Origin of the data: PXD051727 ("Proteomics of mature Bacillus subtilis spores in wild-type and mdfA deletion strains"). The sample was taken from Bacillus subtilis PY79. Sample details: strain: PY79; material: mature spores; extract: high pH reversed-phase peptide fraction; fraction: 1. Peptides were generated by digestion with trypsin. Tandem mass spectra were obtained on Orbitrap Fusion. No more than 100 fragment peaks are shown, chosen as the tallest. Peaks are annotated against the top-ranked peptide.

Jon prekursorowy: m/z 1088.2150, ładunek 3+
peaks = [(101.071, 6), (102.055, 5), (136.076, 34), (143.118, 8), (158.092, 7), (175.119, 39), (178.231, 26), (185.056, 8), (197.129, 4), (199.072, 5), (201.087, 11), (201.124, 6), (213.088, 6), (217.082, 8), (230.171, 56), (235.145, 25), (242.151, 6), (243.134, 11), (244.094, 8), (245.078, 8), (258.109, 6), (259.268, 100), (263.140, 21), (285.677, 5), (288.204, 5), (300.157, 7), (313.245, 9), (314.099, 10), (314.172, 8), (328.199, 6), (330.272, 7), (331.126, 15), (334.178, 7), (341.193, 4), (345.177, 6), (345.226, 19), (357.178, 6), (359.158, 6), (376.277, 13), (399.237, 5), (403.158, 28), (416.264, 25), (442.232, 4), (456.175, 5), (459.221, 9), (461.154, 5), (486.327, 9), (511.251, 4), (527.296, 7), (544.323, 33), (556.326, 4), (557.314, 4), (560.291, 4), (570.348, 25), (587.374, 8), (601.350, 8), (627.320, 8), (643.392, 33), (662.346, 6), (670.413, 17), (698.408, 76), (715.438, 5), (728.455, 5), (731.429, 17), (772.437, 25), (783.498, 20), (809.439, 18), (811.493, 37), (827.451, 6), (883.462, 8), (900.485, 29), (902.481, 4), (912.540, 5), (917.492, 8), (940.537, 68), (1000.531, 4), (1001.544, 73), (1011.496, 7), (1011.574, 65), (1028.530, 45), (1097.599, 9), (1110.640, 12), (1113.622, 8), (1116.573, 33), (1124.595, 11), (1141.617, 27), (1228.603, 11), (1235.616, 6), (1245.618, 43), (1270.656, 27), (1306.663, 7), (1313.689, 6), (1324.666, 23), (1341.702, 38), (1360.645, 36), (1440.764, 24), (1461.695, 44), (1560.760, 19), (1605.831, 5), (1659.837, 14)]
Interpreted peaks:
175.119: y1 +R
288.204: y2 +L
345.226: y3 +G
416.264: y4 +A
544.323: y5 +Q
643.392: y6 +V
772.437: y7 +E
1001.544: y9 +TQ
1116.573: y10 +D
1245.618: y11 +E
1360.645: y12 +D
1461.695: y13 +T
1560.760: y14 +V
1659.837: y15 +V
331.126: b3 +SNE
1028.530: b7
1141.617: b8 +I
1270.656: b9 +E
1341.702: b10 +A
1440.764: b11 +V
158.092: y1-NH3
328.199: y3-NH3
399.237: y4-NH3
527.296: y5-NH3
883.462: y8-NH3
185.056: b2-NH3
314.099: b3-NH3
1011.496: b7-NH3
1124.595: b8-NH3
627.320: b9-NH3 2+
1324.666: b10-NH3
662.346: b10-H2O 2+
1000.531: a7
1113.622: a8
199.072: int. TD-H2O
201.087: int. EA
201.124: int. VT
213.088: int. PD
217.082: int. TD
235.145: int. VY-CO
242.151: int. QI
243.134: int. IE
244.094: int. NE
245.078: int. DE
258.109: int. QE
263.140: int. VY
300.157: int. EAV
314.172: int. IEA
334.178: int. AVY
357.178: int. QEV
359.158: int. TQE
442.232: int. QIEA
456.175: int. NEPD
461.154: int. TDED
486.327: int. K[TMT6plex]Q
570.348: int. PDK[TMT6plex]
698.408: int. PDK[TMT6plex]Q
728.455: int. K[TMT6plex]QIE
811.493: int. PDK[TMT6plex]QI
940.537: int. PDK[TMT6plex]QIE
101.071: imm(Q)
102.055: imm(E)
136.076: imm(Y)
230.171: cleaved tag
Hits:
1. SNEPDK[TMT6plex]QIEAVYVVTDEDTQEVQAGLR [near certain]
Modifications: a TMT 6/10/11-plex tag on K6 | Chemical formula: C136[13C]4H225N36[15N]O52 | Calculated mass: 3261.6204 Da | Precursor error: +0.9 ppm | Share of listed intensity explained: 71% | Bonds covered: 20 of 26 | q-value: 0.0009 | Protein match: Probable cytosol aminopeptidase (pepA, O32106) | Organism: Bacillus subtilis | Stretches of unproven order: S1-E3, P4-Q7, T19-Q20